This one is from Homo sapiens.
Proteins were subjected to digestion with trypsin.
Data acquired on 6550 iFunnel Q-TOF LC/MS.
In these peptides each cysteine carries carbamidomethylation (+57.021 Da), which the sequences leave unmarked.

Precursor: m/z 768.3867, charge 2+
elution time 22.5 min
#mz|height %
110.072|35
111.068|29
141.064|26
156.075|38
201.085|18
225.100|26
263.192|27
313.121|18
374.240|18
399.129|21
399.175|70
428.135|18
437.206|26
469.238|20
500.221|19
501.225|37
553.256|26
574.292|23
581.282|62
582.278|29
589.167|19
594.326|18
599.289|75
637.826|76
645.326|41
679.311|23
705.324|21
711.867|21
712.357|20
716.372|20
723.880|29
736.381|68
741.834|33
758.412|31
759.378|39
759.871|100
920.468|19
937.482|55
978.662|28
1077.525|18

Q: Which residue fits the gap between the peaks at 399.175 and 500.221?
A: The gap equals 101.046 and corresponds to threonine (T), which has a residue mass of 101.048.

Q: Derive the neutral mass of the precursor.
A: 1534.759 Da, found by subtracting 1.00728 from the m/z and multiplying the difference by 2.

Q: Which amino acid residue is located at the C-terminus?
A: K = lysine.

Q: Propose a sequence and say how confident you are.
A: NFHTVPYM[+15.9949]VGINK (confidence 99%)

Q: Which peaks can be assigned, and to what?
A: 374.24 y3; 937.48 y8; 469.24 y8^2+; 637.83 y11^2+; 399.18 b3; 500.22 b4; 599.29 b5; 553.26 b9^2+; 581.28 b5-18; 679.31 b6-17; 736.38 p-64^2+; 759.38 p-18^2+; 759.87 p-17^2+; 110.07 imm(H)

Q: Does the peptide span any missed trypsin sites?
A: There are none.

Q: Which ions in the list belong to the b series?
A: b3, b4, b5 and b9.

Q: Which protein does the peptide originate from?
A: Liver carboxylesterase 1 (CES1, P23141), residues 340 to 352.